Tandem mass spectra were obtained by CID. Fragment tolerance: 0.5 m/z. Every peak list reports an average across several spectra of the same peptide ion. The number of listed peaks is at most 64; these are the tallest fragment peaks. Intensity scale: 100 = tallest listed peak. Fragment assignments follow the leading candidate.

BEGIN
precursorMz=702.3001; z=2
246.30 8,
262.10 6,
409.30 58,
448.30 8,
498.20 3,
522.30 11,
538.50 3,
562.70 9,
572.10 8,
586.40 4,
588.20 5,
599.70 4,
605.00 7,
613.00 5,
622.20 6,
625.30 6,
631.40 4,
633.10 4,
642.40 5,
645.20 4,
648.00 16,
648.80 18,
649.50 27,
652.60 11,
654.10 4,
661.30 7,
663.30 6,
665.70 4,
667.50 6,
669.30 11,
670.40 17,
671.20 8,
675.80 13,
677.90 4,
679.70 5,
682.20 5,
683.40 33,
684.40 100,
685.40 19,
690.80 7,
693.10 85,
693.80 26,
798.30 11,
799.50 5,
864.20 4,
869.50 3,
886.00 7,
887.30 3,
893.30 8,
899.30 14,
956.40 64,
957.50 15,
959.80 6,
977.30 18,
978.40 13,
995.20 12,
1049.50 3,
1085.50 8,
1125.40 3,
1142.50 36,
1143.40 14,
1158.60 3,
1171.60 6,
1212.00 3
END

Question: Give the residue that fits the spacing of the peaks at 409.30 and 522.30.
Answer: The difference is 113.00, which corresponds to leucine or isoleucine (L/I), residue mass 113.08.

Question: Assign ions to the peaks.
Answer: y_3 +YAR 409.30, y_4 +I 522.30, y_6 +M(ox)E 798.30, y_7 +T 899.30, y_8 +G 956.40, y_9 +E 1085.50, y_10 +G 1142.50, y_11^2 +T 622.20, b_2 +C(cam)T 262.10, b_9 995.20, y_10-17 1125.40, y_10-18^2 562.70, b_6-18 588.20, b_8-18 864.20, b_9-18 977.30, precursor-18^2 693.10, y_8 isotope 957.50, b_9-18 isotope 978.40, y_10 isotope 1143.40

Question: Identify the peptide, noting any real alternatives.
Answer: C(cam)TGEGTM(ox)EIYAR [almost certain, 99%]

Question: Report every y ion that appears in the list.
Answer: y3, y4, y6, y7, y8, y9, y10 and y11.

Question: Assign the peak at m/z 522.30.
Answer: The ion at m/z 522.30 is y_4, corresponding to the last 4 residues (IYAR), charge 1+.

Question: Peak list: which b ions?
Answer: b2 and b9.